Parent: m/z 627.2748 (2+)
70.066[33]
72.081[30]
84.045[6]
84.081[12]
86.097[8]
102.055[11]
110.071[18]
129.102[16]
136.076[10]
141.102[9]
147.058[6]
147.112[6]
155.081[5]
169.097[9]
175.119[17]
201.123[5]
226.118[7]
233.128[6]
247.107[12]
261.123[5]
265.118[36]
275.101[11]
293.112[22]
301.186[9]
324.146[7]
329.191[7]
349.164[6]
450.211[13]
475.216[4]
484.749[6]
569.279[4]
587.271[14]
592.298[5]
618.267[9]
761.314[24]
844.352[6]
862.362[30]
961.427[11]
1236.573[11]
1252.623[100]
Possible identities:
#1 EYVTC[Propionamide]HTC[Propionamide]R	99%
Mods: propionamide on C5 and propionamide on C8; Elemental formula: C51H80N16O17S2; Calculated monoisotopic mass: 1252.5329 Da; Species: Homo sapiens; Measured neutral mass: 1252.535 Da; Residues the ladder does not order: E1-Y2
Matched peaks: 265.12 is a2+, 72.08 is imm(V), 862.36 is y6+, 761.31 is y5+, 293.11 is b2+, 110.07 is imm(H), 175.12 is y1+, 587.27 is y4+, 450.21 is y3+, 961.43 is y7+, 102.06 is a1+, 275.10 is b2-H2O+, 136.08 is imm(Y), 618.27 is precursor-H2O++, 844.35 is y6-H2O+, 349.16 is y2+, 84.05 is imm(E-H2O), 201.12 is VT internal, 475.22 is b4-H2O+

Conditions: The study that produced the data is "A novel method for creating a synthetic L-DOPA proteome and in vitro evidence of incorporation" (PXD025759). Species: Homo sapiens. Sample conditions: strain: SH-SY5Y; material: cell lysate tryptic digest (pooled, untreated cells); treatment: none (unconverted control digest); dose: none. Digest: trypsin. MS used: Q Exactive.